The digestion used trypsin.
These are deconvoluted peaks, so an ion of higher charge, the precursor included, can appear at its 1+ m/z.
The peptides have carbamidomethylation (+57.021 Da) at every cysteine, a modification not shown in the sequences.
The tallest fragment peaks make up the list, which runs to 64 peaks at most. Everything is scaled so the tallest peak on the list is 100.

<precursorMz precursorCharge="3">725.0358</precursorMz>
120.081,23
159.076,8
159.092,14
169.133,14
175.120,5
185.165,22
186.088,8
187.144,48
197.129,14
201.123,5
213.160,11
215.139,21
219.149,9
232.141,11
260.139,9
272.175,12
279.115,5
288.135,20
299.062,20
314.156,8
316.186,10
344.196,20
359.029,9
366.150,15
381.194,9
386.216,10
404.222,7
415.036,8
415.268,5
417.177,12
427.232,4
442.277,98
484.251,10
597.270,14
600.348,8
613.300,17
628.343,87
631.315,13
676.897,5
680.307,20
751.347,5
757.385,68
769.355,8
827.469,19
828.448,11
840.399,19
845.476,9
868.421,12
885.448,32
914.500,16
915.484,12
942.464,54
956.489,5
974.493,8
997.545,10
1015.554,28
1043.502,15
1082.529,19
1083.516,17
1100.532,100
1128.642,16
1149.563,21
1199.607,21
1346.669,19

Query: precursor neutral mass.
From (m/z − 1.00728) × 3 we get 2172.086 Da.

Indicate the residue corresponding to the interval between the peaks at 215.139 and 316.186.
Delta = 101.047; match: threonine (T) (residue mass 101.048).

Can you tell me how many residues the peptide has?
Its length is 20 residues.

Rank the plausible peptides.
TLTWEPVFVGTGQEGEPLGR
Match confidence: confident

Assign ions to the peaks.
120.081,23 immonium F
159.076,8 internal GT
159.092,14 immonium W
169.133,14 unknown
175.120,5 y1
185.165,22 unknown
186.088,8 internal GQ
187.144,48 a2
197.129,14 b2-H2O
201.123,5 unknown
213.160,11 unknown
215.139,21 b2
219.149,9 unknown
232.141,11 y2
260.139,9 internal TW-CO
272.175,12 unknown
279.115,5 unknown
288.135,20 internal TW
299.062,20 unknown
314.156,8 unknown
316.186,10 b3
344.196,20 internal PVF
359.029,9 unknown
366.150,15 unknown
381.194,9 unknown
386.216,10 unknown
404.222,7 unknown
415.036,8 unknown
415.268,5 unknown
417.177,12 internal TWE
427.232,4 unknown
442.277,98 y4
484.251,10 b4-H2O
597.270,14 unknown
600.348,8 unknown
613.300,17 b5-H2O
628.343,87 y6
631.315,13 b5
676.897,5 unknown
680.307,20 unknown
751.347,5 unknown
757.385,68 y7
769.355,8 unknown
827.469,19 unknown
828.448,11 unknown
840.399,19 unknown
845.476,9 unknown
868.421,12 y8-NH3
885.448,32 y8
914.500,16 unknown
915.484,12 unknown
942.464,54 y9
956.489,5 b8-H2O
974.493,8 b8
997.545,10 unknown
1015.554,28 unknown
1043.502,15 y10
1082.529,19 y11-H2O
1083.516,17 y11-NH3
1100.532,100 y11
1128.642,16 unknown
1149.563,21 unknown
1199.607,21 y12
1346.669,19 y13